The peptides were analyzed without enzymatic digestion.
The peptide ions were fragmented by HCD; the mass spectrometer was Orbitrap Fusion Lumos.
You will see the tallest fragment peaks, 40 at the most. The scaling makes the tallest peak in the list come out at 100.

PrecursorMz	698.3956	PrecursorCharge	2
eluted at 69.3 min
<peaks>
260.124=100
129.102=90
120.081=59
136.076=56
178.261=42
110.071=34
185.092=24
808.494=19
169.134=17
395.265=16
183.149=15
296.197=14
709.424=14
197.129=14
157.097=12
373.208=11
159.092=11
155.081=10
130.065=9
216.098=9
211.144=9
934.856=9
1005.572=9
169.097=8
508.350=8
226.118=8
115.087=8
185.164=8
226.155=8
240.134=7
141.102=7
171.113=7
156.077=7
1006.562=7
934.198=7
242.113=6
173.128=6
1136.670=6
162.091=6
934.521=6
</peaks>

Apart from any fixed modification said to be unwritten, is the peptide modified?
The answer is no.

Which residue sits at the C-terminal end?
The residue is glycine (G).

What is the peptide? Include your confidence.
PVVVISNVSQLPSG (confidence 0.99)

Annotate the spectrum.
y3 260.124; b8 808.494; a2 169.134; b4 395.265; b3 296.197; b7 709.424; b2 197.129; y4 373.208; b10-H2O 1005.572; b5 508.350; b10-NH3 1006.562; y3-H2O 242.113; b11 1136.670